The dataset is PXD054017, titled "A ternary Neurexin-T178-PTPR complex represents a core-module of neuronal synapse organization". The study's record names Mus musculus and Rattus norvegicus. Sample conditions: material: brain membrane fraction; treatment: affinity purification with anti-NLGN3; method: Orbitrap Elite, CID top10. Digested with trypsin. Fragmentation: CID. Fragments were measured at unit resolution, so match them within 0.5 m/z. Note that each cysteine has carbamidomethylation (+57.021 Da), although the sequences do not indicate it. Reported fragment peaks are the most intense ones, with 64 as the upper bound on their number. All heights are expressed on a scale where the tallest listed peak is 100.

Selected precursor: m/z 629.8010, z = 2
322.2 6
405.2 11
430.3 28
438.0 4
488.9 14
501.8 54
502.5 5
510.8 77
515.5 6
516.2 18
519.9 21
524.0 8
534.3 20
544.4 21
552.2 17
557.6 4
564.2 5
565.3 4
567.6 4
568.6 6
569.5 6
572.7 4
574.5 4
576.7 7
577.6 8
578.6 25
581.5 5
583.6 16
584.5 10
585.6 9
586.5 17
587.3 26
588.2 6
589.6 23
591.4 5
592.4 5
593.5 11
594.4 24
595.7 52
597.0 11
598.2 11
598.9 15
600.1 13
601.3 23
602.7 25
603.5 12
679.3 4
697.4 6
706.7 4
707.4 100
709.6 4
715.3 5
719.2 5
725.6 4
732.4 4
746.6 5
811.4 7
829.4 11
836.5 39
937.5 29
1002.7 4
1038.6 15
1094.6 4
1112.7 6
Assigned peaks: y4 at 430.3, y5 at 544.4, y6 at 707.4, y7 at 836.5, y8 at 937.5, y9 at 1038.6, y9²⁺ at 519.9, y10²⁺ at 601.3, b3 at 322.2, b5 at 552.2, b6 at 715.3, b7 at 829.4, b10 at 1112.7, y9-H2O²⁺ at 510.8, b4-H2O at 405.2, b5-H2O at 534.3, b6-H2O at 697.4, b7-H2O at 811.4, b10-H2O at 1094.6
First choice: GYTTEYNPSVK 99%
Modifications: none
Chemical formula: C56H83N13O20
Calculated monoisotopic mass: 1257.5877 Da
Precursor error: -0.2 ppm
Share of listed intensity explained: 46%
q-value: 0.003
Observed mass: 1257.587 Da